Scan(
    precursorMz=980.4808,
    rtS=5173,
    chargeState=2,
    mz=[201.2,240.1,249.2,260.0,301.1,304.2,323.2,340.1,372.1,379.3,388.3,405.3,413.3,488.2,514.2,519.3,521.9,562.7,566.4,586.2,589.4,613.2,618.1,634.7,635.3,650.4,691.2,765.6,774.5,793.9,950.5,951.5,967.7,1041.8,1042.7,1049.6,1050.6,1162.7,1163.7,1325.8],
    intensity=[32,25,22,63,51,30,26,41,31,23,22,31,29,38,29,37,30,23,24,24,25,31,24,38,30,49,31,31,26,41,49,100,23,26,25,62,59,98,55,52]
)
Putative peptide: FGVTTEYLVNADMMQIK
Confidence in the match: 99%
Modified residues: none
Elemental formula: C87H138N20O27S2
Error: -0.6 ppm
Explained intensity: 41%
Bond coverage: 10 of 16
Peak annotations:
ion	m/z
y(2)	260.0
b(3)	304.2
y(3)	388.3
b(4)	405.3
b(5)-18	488.2
y(4)	519.3
b(6)	635.3
y(5)	650.4
y(8)	950.5
y(9)	1049.6
y(10)	1162.7
y(10) M+1	1163.7
y(11)	1325.8

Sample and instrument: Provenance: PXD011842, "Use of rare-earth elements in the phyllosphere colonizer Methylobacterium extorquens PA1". This one is from Methylorubrum extorquens PA1. Experimental condition: strain: PA1; material: bacterial cells. Peptides were produced with trypsin as the protease. Note that the data were acquired on Orbitrap Fusion with HCD fragmentation. MS2 resolution: low (0.5 m/z tolerance).